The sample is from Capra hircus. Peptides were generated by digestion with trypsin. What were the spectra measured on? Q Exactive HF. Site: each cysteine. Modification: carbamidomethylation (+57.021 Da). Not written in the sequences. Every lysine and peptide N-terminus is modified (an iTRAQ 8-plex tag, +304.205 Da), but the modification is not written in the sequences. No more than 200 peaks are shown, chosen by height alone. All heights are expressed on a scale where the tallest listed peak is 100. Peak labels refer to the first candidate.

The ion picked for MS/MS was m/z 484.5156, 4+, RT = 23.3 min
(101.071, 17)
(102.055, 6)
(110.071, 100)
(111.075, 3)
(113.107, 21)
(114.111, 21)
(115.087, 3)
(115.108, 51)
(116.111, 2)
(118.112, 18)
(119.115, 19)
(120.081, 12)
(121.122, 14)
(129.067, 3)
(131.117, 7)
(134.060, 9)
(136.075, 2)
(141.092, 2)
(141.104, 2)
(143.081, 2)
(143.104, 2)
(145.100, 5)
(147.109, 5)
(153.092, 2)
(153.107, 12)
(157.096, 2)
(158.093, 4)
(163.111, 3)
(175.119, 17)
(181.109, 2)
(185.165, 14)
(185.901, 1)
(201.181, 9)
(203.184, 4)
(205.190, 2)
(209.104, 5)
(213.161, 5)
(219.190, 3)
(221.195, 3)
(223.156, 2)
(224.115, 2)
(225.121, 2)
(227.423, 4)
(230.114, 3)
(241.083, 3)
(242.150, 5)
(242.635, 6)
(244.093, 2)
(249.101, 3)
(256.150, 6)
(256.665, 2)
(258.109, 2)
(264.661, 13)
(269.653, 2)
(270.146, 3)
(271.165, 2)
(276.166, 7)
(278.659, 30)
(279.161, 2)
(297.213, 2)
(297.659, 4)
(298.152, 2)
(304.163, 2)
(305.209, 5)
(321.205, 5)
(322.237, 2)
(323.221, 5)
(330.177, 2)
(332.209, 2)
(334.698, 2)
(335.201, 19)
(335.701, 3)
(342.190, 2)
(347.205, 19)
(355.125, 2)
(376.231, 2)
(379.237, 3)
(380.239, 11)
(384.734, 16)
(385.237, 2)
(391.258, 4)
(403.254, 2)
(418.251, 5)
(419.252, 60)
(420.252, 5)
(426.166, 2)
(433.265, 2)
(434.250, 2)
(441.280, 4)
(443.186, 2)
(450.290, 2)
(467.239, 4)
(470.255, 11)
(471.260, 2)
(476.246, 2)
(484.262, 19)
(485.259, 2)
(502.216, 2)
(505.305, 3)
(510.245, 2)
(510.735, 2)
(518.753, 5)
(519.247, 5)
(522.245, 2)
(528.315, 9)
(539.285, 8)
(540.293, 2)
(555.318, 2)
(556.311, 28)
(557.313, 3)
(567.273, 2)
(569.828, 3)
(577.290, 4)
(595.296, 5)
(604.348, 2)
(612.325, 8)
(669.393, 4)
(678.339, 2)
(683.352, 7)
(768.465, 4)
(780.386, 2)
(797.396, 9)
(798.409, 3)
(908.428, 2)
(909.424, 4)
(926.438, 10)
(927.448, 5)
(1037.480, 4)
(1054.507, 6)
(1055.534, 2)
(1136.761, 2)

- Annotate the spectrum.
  [(175.119, "y1+ +R"), (276.166, "y2+ +T"), (347.205, "y3+ +A"), (242.635, "y4++ +H"), (612.325, "y5+ +Q"), (683.352, "y6+ +A"), (797.396, "y7+ +N"), (926.438, "y8+ +E"), (1054.507, "y9+ +Q"), (419.252, "b1+ +N"), (556.311, "b2+ +H"), (278.659, "b2++"), (669.393, "b3+ +I"), (335.201, "b3++"), (768.465, "b4+ +V"), (384.734, "b4++"), (441.280, "b5++ +L"), (505.305, "b6++ +Q"), (569.828, "b7++ +E"), (158.093, "y1-NH3+"), (330.177, "y3-NH3+"), (467.239, "y4-NH3+"), (595.296, "y5-NH3+"), (297.659, "y5-H2O++"), (298.152, "y5-NH3++"), (780.386, "y7-NH3+"), (908.428, "y8-H2O+"), (909.424, "y8-NH3+"), (1037.480, "y9-NH3+"), (518.753, "y9-H2O++"), (519.247, "y9-NH3++"), (539.285, "b2-NH3+"), (269.653, "b2-H2O++"), (270.146, "b2-NH3++"), (391.258, "a1+"), (528.315, "a2+"), (181.109, "int(HA-CO)"), (209.104, "int(HA)"), (230.114, "int(QE-CO)"), (242.150, "int(LQ)"), (244.093, "int(EN)"), (258.109, "int(QE)"), (443.186, "int(QENA)"), (470.255, "int(VLQE)"), (101.071, "immonium Q"), (102.055, "immonium E"), (110.071, "immonium H"), (305.209, "whole tag"), (113.107, "tag reporter"), (114.111, "tag reporter"), (115.108, "tag reporter"), (116.111, "tag reporter"), (118.112, "tag reporter"), (119.115, "tag reporter"), (121.122, "tag reporter"), (111.075, "immonium H M+1"), (279.161, "b2++ M+1"), (335.701, "b3++ M+1"), (385.237, "b4++ M+1"), (420.252, "b1+ M+1"), (471.260, "int(VLQE) M+1"), (540.293, "b2-NH3+ M+1"), (557.313, "b2+ M+1"), (927.448, "y8+ M+1")]

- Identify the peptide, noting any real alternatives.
  NHIVLQENAQHATR [99%]

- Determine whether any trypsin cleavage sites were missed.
  None were missed.

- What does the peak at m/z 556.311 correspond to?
  The signal at m/z 556.311 is annotated b2+: the first 2 residues (NH), charge 1+.

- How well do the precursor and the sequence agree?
  Compared with the calculated m/z (484.5170), the error amounts to -2.9 ppm.

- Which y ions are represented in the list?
  y1, y2, y3, y4, y5, y6, y7, y8 and y9.